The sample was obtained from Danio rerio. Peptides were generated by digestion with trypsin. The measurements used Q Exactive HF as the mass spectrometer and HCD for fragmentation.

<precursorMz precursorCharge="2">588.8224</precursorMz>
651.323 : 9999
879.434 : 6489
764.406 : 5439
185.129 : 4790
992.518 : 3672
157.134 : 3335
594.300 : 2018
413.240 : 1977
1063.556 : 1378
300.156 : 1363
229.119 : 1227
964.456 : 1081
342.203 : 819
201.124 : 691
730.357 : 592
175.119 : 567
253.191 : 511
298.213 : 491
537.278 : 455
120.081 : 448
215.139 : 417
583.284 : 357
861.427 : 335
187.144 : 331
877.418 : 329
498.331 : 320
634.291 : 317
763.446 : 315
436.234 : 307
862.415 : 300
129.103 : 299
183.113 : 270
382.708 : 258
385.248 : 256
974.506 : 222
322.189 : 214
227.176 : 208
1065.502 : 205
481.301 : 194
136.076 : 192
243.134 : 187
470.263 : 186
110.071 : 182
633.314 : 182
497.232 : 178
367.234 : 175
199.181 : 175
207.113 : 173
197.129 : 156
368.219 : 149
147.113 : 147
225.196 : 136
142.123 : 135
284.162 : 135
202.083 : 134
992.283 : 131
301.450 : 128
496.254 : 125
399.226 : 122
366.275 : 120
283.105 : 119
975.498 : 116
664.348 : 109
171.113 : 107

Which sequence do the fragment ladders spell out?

The 2+ precursor ion, m/z 588.8224, has neutral mass 1175.630 Da.

y ions read from the C-terminal end; the starting point is water plus a proton (19.018):
y1 175.119: +156.101 = R
y2 322.189: +147.070 = F
y3 436.234: +114.045 = N
y4 537.278: +101.044 = T
y5 594.300: +57.022 = G
y6 651.323: +57.023 = G
y7 764.406: +113.083 = L/I
y8 879.434: +115.028 = D
y9 992.518: +113.084 = L/I
y10 1063.556: +71.038 = A
Delta mass, final y ion to intact peptide (MH+): 113.08 = L/I

b series, read from the N-terminus, beginning at a proton (1.007):
b2 185.129: +184.122 = a gap that fits A + L/I (order open)
b3 298.213: +113.084 = L/I
b4 413.240: +115.027 = D

Record: peptide LALDLGGTNFR, matched; mass 1175.630 Da, calculated. The ladders do not distinguish L from I.

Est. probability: 99%
Assigned peaks:
ion	m/z
F immonium	120.081
a2	157.134
internal LG	171.113
y1	175.119
b2	185.129
internal LD-CO	201.124
internal LD	229.119
b3	298.213
internal ALD	300.156
y2	322.189
internal LDL	342.203
y7²⁺	382.708
a4	385.248
internal LDLG	399.226
b4	413.240
y3	436.234
y4	537.278
y5	594.300
y6-H2O	633.314
y6-NH3	634.291
y6	651.323
y7	764.406
y8-H2O	861.427
y8-NH3	862.415
y8	879.434
y9-H2O	974.506
y9-NH3	975.498
y9	992.518
y10	1063.556